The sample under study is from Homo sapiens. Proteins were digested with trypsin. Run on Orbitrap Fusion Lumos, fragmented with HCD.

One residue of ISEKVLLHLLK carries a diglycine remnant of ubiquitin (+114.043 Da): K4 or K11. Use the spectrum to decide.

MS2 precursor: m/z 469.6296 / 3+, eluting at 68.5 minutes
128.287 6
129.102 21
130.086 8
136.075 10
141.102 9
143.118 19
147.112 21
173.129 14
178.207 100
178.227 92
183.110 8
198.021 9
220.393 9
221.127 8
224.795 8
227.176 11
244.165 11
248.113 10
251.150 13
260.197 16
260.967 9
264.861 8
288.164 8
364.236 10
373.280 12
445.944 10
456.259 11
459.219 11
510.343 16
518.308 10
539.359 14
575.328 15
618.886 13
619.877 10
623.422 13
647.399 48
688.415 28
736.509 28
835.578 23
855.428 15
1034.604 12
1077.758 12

Evidence: y1 at 147.112, y6 at 736.509 and y7 at 835.578. Fits K4. Does not fit K11. The modified residue is K4: ISEK(gg)VLLHLLK.

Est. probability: 99%
Annotation: 129.102 is y1-H2O | 130.086 is y1-NH3 | 147.112 is y1 | 173.129 is a2 | 183.110 is b2-H2O | 260.197 is y2 | 364.236 is int(LLH) | 373.280 is y3 | 459.219 is int(SEK(gg)) | 510.343 is y4 | 539.359 is y8^2 | 623.422 is y5 | 647.399 is y10^2 | 736.509 is y6 | 835.578 is y7 | 1034.604 is b8